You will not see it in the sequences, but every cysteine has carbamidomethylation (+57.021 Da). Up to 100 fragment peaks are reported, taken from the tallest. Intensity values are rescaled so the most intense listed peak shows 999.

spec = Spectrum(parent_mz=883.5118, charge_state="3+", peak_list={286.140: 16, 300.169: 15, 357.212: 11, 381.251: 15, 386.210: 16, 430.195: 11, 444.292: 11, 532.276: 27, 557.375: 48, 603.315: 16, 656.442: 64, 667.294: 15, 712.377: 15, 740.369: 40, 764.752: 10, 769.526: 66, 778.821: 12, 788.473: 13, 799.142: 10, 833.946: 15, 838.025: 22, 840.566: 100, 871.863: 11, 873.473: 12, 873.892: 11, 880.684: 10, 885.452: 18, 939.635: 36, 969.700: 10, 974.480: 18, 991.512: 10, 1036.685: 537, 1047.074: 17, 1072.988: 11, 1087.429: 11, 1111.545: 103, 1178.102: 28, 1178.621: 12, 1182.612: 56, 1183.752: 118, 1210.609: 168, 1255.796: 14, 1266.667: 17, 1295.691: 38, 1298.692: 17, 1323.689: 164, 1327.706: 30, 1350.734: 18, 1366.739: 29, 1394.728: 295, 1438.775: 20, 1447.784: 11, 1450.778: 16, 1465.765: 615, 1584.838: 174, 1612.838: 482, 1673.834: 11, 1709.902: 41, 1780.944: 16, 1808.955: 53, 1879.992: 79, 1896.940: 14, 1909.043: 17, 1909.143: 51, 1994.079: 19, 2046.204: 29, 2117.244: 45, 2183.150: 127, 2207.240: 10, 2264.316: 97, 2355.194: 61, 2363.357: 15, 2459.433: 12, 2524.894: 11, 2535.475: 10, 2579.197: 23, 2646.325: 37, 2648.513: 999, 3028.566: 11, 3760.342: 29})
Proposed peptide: DGLVFAHPHHVLAAFPVALVLVAVR
Estimated confidence: 0.99
Modifications: none; Elemental formula: C127H198N34O28; Calculated mass: 2647.5115 Da; Intensity explained: 85%; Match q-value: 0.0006; Species: Mus musculus
Fragment ions: b3 = 286.140, internal-PVAL = 381.251, y4 = 444.292, b5 = 532.276, y5 = 557.375, b6 = 603.315, y6 = 656.442, a7 = 712.377, b7 = 740.369, y7 = 769.526, y16++ = 838.025, y8 = 840.566, y9 = 939.635, b9 = 974.480, y10 = 1036.685, b10 = 1111.545, a11 = 1182.612, y11 = 1183.752, b11 = 1210.609, a12 = 1295.691, b12 = 1323.689, a13 = 1366.739, b13 = 1394.728, b14 = 1465.765, a15 = 1584.838, b15 = 1612.838, b16 = 1709.902, b17 = 1808.955, b18 = 1879.992, y18 = 1909.143, y19 = 2046.204, y20 = 2117.244, y21 = 2264.316, y22 = 2363.357, y23-NH3 = 2459.433, precursor = 2648.513

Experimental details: Derived from Mus musculus. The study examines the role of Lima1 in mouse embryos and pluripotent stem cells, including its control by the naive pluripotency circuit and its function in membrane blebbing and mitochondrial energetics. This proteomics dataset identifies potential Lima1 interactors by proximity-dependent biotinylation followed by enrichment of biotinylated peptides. The proteins had been digested by trypsin. Spectra from timsTOF Pro. Where isotope peaks gave a fragment's charge, it was converted to its singly charged m/z.